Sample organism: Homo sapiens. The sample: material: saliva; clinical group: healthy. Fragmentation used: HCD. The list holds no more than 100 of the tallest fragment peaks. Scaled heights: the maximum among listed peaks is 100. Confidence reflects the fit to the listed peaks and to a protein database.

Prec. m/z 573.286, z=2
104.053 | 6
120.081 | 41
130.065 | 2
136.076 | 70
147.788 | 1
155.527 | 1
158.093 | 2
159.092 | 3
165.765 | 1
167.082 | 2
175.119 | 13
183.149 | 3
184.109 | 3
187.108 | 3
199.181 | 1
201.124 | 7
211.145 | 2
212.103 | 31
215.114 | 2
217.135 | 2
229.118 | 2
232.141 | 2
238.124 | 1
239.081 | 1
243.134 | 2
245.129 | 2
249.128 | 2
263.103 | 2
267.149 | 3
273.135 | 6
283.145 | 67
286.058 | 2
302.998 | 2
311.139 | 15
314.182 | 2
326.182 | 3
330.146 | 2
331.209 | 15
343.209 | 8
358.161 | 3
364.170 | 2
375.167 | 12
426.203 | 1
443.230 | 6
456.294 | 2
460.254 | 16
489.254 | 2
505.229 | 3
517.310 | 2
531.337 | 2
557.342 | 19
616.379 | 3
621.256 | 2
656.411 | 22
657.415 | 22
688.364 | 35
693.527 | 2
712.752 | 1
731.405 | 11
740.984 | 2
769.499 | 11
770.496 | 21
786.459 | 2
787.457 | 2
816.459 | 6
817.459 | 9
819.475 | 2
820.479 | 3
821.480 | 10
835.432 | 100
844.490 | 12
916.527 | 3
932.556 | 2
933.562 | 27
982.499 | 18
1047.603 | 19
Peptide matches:
1. YFFDIEVGR: 99%
Mods: none | Molecular formula: C55H76N12O15 | Calculated monoisotopic mass: 1144.5553 Da | Intensity explained: 56% | Protein's organism: Homo sapiens | Stretches of unproven order: D4-I5
Assigned peaks:
- 835.43: y7
- 136.08: imm. Y
- 283.15: a2
- 120.08: imm. F
- 688.36: y6
- 982.50: y8
- 460.25: y4
- 311.14: b2
- 331.21: y3
- 175.12: y1
- 201.12: int. DI-CO
- 443.23: y4-NH3
- 358.16: int. DIE
- 505.23: int. FDIE
- 263.10: int. FD
- 314.18: y3-NH3
- 232.14: y2
- 158.09: y1-NH3
- 215.11: y2-NH3
- 243.13: int. IE
- 229.12: int. DI